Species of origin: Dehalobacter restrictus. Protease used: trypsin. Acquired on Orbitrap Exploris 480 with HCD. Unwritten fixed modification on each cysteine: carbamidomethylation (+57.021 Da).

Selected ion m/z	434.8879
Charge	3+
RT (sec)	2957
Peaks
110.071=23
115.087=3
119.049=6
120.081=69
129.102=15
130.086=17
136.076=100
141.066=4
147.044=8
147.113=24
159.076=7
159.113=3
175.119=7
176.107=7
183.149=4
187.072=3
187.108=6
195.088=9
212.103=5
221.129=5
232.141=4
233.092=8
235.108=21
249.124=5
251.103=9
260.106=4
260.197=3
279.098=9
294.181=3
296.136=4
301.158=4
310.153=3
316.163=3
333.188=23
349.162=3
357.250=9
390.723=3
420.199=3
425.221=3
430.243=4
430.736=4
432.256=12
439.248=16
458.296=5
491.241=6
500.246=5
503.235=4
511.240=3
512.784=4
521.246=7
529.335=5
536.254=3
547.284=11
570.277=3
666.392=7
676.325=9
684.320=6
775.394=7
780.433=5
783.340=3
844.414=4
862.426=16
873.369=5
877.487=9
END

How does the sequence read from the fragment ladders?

For the precursor at m/z 434.8879 in charge state 3+, the neutral mass is 1301.642 Da.

y ions: C-terminus first, starting mass water plus a proton (19.018):
y1 147.113: +128.095 = K
y2 260.197: +113.084 = L/I
y3 357.250: +97.053 = P
y4 458.296: +101.046 = T
y5 529.335: +71.039 = A
y6 666.392: +137.057 = H
y7 780.433: +114.041 = N
y8 877.487: +97.054 = P
Subtract the last y ion from the whole peptide (MH+): 425.16 = a stretch that the mass alone does not identify

Reading, N- to C-terminus: {425.16}PNHATPLK (unresolved stretches are given as masses). L = Leu or Ile.

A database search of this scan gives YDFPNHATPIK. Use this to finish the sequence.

425.16 = YDF (calculated 425.159)
Total: 1301.640 Da calculated, 1301.642 Da from the precursor.

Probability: 99%
Assigned peaks:
m/z 136.076: imm Y
m/z 120.081: imm F
m/z 147.113: y_1
m/z 110.071: imm H
m/z 130.086: y_1-NH3
m/z 439.248: y_8^2
m/z 129.102: y_1-H2O
m/z 357.250: y_3
m/z 877.487: y_8
m/z 251.103: a_2
m/z 279.098: b_2
m/z 521.246: internal PNHAT
m/z 666.392: y_6
m/z 780.433: y_7
m/z 458.296: y_4
m/z 529.335: y_5
m/z 212.103: internal PN
m/z 430.736: y_8-NH3^2
m/z 512.784: y_9^2
m/z 430.243: y_8-H2O^2
m/z 390.723: y_7^2
m/z 260.197: y_2
m/z 420.199: internal PNHA
m/z 310.153: internal HAT
m/z 349.162: internal PNH